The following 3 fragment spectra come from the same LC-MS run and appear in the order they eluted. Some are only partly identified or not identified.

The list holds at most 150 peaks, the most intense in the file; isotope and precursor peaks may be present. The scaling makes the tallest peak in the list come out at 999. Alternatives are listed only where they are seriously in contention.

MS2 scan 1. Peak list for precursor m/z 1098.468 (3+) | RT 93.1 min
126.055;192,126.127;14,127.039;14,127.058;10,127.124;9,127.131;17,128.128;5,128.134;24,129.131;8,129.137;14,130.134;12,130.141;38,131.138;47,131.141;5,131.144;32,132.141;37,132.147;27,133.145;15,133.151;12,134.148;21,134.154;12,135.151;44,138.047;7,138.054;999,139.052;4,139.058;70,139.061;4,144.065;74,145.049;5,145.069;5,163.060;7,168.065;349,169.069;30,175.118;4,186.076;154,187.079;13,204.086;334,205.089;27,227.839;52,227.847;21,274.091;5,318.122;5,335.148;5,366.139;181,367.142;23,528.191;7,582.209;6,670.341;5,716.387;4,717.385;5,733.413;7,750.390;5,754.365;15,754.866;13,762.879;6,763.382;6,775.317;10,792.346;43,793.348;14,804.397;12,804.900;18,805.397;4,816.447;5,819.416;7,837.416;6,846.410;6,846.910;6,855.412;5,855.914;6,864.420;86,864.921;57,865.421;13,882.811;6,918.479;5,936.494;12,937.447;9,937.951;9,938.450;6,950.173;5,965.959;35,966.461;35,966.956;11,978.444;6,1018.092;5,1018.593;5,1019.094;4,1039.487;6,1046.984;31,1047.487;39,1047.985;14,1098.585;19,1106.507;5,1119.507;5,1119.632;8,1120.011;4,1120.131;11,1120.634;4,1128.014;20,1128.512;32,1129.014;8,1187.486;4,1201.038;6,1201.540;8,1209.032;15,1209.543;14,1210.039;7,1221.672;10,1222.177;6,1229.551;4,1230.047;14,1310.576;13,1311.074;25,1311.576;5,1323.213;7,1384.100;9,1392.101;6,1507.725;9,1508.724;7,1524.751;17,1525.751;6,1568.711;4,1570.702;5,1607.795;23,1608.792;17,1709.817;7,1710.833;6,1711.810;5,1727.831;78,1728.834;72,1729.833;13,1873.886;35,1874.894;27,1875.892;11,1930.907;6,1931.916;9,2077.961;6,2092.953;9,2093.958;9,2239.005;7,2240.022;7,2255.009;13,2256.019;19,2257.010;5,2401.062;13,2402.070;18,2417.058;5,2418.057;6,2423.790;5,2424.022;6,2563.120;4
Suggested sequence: no confident match
Neutral mass: 3292.382 Da

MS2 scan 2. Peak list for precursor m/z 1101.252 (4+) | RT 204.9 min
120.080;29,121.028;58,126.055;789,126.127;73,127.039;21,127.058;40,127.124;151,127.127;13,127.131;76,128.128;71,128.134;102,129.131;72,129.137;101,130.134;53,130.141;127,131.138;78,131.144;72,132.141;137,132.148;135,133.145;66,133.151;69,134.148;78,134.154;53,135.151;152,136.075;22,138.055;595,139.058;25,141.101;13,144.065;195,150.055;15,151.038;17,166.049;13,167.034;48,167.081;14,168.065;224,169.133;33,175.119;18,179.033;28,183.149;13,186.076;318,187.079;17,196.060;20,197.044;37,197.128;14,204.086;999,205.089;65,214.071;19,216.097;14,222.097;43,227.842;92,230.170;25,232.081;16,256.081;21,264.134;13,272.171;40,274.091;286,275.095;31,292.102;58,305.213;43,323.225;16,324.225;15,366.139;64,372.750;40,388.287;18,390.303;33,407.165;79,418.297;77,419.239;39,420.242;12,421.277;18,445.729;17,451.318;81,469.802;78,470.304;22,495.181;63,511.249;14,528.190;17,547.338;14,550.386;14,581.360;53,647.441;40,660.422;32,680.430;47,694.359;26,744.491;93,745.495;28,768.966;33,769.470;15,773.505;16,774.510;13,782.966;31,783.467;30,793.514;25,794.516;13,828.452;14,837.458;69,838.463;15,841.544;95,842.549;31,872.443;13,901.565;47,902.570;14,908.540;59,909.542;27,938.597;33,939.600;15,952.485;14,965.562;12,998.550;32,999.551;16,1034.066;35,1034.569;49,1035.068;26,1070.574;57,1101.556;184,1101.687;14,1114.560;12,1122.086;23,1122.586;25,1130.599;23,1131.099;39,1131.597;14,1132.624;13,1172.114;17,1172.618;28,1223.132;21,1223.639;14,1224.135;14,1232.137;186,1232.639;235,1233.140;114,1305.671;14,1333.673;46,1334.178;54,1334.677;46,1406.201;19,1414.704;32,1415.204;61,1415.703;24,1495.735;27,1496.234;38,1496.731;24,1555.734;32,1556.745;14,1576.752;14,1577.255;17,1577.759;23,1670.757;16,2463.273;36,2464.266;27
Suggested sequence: (+304.21)-IYVLDGTQN(+2141.79)DTAFVFPR [good, 90%]
Taxon: Homo sapiens | Neutral mass: 4400.979 Da
Matched peaks: 120.080 [immonium F], 126.127 [reporter ion], 127.124 [reporter ion], 127.127 [reporter ion], 127.131 [reporter ion], 128.128 [reporter ion], 128.134 [reporter ion], 129.131 [reporter ion], 129.137 [reporter ion], 130.134 [reporter ion], 130.141 [reporter ion], 131.138 [reporter ion], 131.144 [reporter ion], 132.141 [reporter ion], 132.148 [reporter ion], 133.145 [reporter ion], 133.151 [reporter ion], 134.148 [reporter ion], 134.154 [reporter ion], 135.151 [reporter ion], 136.075 [immonium Y], 138.055 [HexNAc fragment oxonium], 139.058 [HexNAc fragment oxonium 13C], 144.065 [HexNAc fragment oxonium], 168.065 [HexNAc-2H2O oxonium], 175.119 [y1], 186.076 [HexNAc-H2O oxonium], 187.079 [HexNAc-H2O oxonium 13C], 204.086 [HexNAc oxonium], 205.089 [HexNAc oxonium 13C], 272.171 [y2], 274.091 [NeuAc-H2O oxonium], 275.095 [NeuAc-H2O oxonium 13C], 292.102 [NeuAc oxonium], 305.213 [cleaved tag], 366.139 [HexHexNAc oxonium], 390.303 [a1], 418.297 [b1], 419.239 [y3], 420.242 [y3 13C], 528.190 [Hex2HexNAc oxonium], 581.360 [b2], 680.430 [b3], 793.514 [b4], 794.516 [b4 13C], 837.458 [y7], 838.463 [y7 13C], 908.540 [b5], 909.542 [b5 13C], 952.485 [y8], 965.562 [b6], 1130.599 [Y0++], 1131.099 [Y0++ 13C], 1131.597 [Y0++ 13C2], 1232.137 [Y1++], 1232.639 [Y1++ 13C], 1233.140 [Y1++ 13C2], 1333.673 [Y2++], 1334.178 [Y2++ 13C], 1334.677 [Y2++ 13C2], 1414.704 [Y3++], 1415.204 [Y3++ 13C], 1415.703 [Y3++ 13C2], 1495.735 [Y4++], 1496.234 [Y4++ 13C], 1496.731 [Y4++ 13C2], 1576.752 [Y5++], 1577.255 [Y5++ 13C], 1577.759 [Y5++ 13C2], 2463.273 [Y1], 2464.266 [Y1 13C]

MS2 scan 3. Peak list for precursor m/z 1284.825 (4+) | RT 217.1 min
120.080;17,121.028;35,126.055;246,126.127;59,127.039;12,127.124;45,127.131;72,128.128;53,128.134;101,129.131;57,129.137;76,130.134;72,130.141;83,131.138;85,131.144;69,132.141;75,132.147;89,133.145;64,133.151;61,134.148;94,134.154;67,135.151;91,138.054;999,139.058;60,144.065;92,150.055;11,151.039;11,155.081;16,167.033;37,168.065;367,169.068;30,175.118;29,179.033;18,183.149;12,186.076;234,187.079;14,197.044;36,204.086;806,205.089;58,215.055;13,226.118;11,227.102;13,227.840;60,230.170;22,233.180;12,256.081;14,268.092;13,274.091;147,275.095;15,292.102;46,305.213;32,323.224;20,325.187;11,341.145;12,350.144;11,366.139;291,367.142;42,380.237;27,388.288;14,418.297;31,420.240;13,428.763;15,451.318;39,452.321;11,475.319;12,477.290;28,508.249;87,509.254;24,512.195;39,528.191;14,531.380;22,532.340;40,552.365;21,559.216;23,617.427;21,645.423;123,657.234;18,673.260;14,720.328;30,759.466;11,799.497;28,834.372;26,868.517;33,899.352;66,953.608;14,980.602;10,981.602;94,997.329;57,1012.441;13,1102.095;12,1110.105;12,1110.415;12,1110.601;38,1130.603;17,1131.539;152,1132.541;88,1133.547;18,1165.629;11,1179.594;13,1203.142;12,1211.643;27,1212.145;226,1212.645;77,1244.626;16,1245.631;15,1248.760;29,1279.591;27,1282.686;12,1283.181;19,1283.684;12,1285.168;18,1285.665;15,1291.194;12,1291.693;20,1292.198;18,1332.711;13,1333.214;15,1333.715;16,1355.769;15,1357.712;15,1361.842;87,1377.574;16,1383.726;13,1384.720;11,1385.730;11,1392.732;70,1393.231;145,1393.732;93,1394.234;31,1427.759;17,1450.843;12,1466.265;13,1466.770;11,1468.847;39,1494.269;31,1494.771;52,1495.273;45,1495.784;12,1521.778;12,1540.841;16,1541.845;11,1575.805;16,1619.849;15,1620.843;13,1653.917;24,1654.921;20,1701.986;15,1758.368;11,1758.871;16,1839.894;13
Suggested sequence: (+304.21)-LLN(+2553.91)TTDVYLLPSLNPDGFER picked at isotope +1 [good, 90%]
Taxon: Homo sapiens | Neutral mass: 5135.271 Da (M+1 peak)
Matched peaks: 120.080 [immonium F], 126.127 [reporter ion], 127.124 [reporter ion], 127.131 [reporter ion], 128.128 [reporter ion], 128.134 [reporter ion], 129.131 [reporter ion], 129.137 [reporter ion], 130.134 [reporter ion], 130.141 [reporter ion], 131.138 [reporter ion], 131.144 [reporter ion], 132.141 [reporter ion], 132.147 [reporter ion], 133.145 [reporter ion], 133.151 [reporter ion], 134.148 [reporter ion], 134.154 [reporter ion], 135.151 [reporter ion], 138.054 [HexNAc fragment oxonium], 139.058 [HexNAc fragment oxonium 13C], 144.065 [HexNAc fragment oxonium], 168.065 [HexNAc-2H2O oxonium], 169.068 [HexNAc-2H2O oxonium 13C], 175.118 [y1], 186.076 [HexNAc-H2O oxonium], 187.079 [HexNAc-H2O oxonium 13C], 204.086 [HexNAc oxonium], 205.089 [HexNAc oxonium 13C], 226.118 [y3++], 274.091 [NeuAc-H2O oxonium], 275.095 [NeuAc-H2O oxonium 13C], 292.102 [NeuAc oxonium], 305.213 [cleaved tag], 325.187 [int(LNP)], 366.139 [HexHexNAc oxonium], 367.142 [HexHexNAc oxonium 13C], 418.297 [b1], 508.249 [y4], 509.254 [y4 13C], 512.195 [HexHexNAcFuc oxonium], 528.191 [Hex2HexNAc oxonium], 531.380 [b2], 617.427 [a3], 645.423 [b3], 657.234 [HexHexNAcNeuAc oxonium], 720.328 [y6], 834.372 [y7], 1131.539 [y10], 1132.541 [y10 13C], 1133.547 [y10 13C2], 1244.626 [y11], 1245.631 [y11 13C], 1291.194 [Y0++], 1291.693 [Y0++ 13C], 1292.198 [Y0++ 13C2], 1357.712 [y12], 1392.732 [Y1++], 1393.231 [Y1++ 13C], 1393.732 [Y1++ 13C2], 1394.234 [Y1++ 13C3], 1450.843 [b10], 1494.269 [Y2++], 1494.771 [Y2++ 13C], 1495.273 [Y2++ 13C2], 1495.784 [Y2++ 13C3], 1619.849 [y14], 1620.843 [y14 13C]

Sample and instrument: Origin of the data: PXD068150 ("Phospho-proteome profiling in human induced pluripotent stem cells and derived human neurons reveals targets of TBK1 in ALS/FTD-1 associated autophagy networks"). Sample source (organism): Homo sapiens. The study identifies TBK1 phosphorylation targets linked to ALS/FTD by comparing isogenic induced pluripotent stem cell lines with different TBK1 genotypes, both as proliferating stem cells and as induced excitatory neurons. Samples were multiplexed with TMTpro 18-plex labels and analysed by phosphoproteomics normalised to protein abundance. Recorded for this sample: method: TMTpro 18-plex, Orbitrap HCD MS2. Proteins were digested with trypsin. Spectra were acquired by HCD fragmentation.